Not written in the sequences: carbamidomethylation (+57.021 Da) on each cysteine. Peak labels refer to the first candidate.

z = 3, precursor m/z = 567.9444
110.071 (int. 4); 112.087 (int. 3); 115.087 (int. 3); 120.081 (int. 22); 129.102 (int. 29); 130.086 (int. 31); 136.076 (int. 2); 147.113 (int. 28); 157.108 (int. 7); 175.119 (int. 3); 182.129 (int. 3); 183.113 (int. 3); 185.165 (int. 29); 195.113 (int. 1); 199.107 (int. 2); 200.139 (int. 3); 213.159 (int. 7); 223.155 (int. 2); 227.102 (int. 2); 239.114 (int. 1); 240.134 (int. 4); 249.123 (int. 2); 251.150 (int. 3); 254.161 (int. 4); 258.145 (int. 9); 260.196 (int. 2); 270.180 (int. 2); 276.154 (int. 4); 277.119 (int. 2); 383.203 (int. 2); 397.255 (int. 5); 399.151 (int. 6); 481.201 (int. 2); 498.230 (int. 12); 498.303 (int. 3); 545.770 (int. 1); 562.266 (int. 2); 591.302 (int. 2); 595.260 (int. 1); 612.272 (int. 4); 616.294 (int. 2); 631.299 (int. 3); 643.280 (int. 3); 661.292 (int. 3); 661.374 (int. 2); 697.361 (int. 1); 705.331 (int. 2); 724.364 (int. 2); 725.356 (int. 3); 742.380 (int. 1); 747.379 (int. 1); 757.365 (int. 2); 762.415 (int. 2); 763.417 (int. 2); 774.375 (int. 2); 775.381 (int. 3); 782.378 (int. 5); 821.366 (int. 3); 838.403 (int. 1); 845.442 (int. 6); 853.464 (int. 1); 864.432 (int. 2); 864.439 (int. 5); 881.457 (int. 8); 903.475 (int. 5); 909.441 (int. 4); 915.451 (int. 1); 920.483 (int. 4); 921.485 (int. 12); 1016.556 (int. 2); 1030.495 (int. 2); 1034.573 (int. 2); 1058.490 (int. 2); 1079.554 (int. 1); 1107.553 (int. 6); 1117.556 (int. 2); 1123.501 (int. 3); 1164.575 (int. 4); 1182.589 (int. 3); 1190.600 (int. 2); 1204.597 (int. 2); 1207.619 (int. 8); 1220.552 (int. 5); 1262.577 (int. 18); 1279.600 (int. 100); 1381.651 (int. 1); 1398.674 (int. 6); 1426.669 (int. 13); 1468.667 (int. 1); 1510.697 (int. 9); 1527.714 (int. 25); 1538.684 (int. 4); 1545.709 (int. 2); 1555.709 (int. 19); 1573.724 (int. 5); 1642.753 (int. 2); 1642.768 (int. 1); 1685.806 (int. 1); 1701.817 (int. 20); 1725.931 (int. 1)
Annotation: 147.113 y1 +K | 276.154 y2 +E | 821.366 y7 | 1204.597 y10 +NLR | 1545.709 y13 +PED | 254.161 b2 +RP | 383.203 b3 +E | 498.230 b4 +D | 612.272 b5 +N | 725.356 b6 +L | 881.457 b7 +R | 1107.553 b9 +PE | 1164.575 b10 +G | 1279.600 b11 +D | 1426.669 b12 +F | 1555.709 b13 +E | 129.102 y1-H2O | 130.086 y1-NH3 | 258.145 y2-H2O | 1527.714 y13-H2O | 481.201 b4-NH3 | 864.432 b7-NH3 | 1262.577 b11-NH3 | 631.299 b11-H2O++ | 705.331 b12-NH3++ | 1538.684 b13-NH3 | 697.361 a6 | 853.464 a7 | 1079.554 a9 | 1398.674 a12 | 562.266 precursor-NH3+++ | 1701.817 precursor | 199.107 PE-CO internal | 227.102 PE internal | 249.123 FE-CO internal | 277.119 FE internal | 399.151 PEGD internal | 112.087 immonium R-NH3 | 120.081 immonium F
First choice: RPEDNLRPEGDFEK [99%]
Modified residues: none | Elemental formula: C72H112N22O26 | Precursor mass error: -0.3 ppm | Explained intensity: 66% | Precursor neutral mass: 1700.811 Da | Residues whose order the peaks leave open: P8-E9

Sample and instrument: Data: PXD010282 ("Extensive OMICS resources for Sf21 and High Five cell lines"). Species in the dataset: Spodoptera frugiperda and Trichoplusia ni. Conditions of this sample: strain: Sf21; material: cells; extract: tryptic peptides, high pH reversed-phase prefractionated; method: MaxQuant Andromeda peak list, HCD FTMS. The protein sample was treated with trypsin for digestion. Processing: isotope clusters collapsed and converted to charge 1; other peaks left as measured.